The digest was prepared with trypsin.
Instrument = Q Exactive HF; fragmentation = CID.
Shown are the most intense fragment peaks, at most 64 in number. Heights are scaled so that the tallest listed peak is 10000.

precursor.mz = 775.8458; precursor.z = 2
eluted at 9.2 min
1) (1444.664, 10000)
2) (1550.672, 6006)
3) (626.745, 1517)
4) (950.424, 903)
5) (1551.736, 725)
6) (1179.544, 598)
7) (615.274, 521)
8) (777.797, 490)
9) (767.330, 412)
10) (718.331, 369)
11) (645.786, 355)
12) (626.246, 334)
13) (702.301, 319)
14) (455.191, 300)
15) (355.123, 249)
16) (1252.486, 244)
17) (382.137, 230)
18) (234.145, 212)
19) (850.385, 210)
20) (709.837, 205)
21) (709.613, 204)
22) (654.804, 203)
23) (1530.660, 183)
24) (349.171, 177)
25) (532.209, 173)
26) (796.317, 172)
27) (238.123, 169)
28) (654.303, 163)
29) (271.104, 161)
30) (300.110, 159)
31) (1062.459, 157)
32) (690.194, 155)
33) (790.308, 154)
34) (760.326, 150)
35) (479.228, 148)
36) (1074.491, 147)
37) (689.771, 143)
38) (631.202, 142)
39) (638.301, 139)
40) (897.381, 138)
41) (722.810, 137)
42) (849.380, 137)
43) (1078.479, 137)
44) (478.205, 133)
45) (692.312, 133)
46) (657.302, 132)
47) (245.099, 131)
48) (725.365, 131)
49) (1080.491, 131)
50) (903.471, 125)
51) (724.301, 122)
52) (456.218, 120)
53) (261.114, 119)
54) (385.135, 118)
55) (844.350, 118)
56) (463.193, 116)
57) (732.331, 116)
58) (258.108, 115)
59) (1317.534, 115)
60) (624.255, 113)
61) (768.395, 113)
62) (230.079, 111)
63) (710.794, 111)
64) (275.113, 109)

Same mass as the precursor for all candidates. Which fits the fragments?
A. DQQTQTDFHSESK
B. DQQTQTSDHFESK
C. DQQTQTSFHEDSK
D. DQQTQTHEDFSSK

Candidate C, DQQTQTSFHEDSK. b and y ions matched to peaks: 9 for A, 9 for B, 11 for C and 9 for D.

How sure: firm, 99%
Annotation: y(2)+ at 234.145, y(3)+ at 349.171, y(5)+ at 615.274, y(7)+ at 849.380, y(8)+ at 950.424, y(9)+ at 1078.479, y(10)+ at 1179.544, y(11)++ at 654.303, y(12)++ at 718.331, b(6)+ at 702.301, b(11)+ at 1317.534, y(11)-NH3++ at 645.786, b(3)-NH3+ at 355.123, b(4)-H2O+ at 455.191, p-NH3++ at 767.330, p+ at 1550.672, y(11)++ isotope at 654.804